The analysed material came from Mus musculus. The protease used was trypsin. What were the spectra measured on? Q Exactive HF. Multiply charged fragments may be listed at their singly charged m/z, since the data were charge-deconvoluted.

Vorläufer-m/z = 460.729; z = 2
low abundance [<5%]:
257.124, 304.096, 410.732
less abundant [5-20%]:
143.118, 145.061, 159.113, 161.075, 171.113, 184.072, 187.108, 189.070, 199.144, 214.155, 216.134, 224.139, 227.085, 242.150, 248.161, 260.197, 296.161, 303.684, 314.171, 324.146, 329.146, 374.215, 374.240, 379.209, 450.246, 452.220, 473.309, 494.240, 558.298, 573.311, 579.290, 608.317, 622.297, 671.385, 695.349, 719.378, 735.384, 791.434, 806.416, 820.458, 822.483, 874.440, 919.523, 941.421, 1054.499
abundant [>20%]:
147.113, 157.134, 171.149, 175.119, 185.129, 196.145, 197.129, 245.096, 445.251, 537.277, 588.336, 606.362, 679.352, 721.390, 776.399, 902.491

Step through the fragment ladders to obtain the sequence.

With m/z 460.729 and charge 2+, the precursor has a neutral mass of 919.443 Da.

y series, reading in from the C-terminus, initial value water plus a proton (19.018):
y1 147.113: +128.095 = K
y2 260.197: +113.084 = L/I
y3 374.240: +114.043 = N
y4 473.309: +99.069 = V
y5 588.336: +115.027 = D
y6 719.378: +131.042 = M
y7 776.399: +57.021 = G
Delta (MH+ - last y): 144.05 = possibly G + S

What the steps support is [gap 144.05]GMDVNLK; they leave the rest open. L is written for L/I.

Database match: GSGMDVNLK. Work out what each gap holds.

- GS: calculated 144.053, observed 144.05
Peptide mass: 919.443 Da (calculated).

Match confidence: high, 99%
Explained peaks: 147.113: y1, 260.197: y2, 374.240: y3, 473.309: y4, 588.336: y5, 719.378: y6, 776.399: y7, 145.061: b2, 184.072: b3-H2O, 452.220: prec-NH3^2+, 304.096: internal GMD, 329.146: internal DVN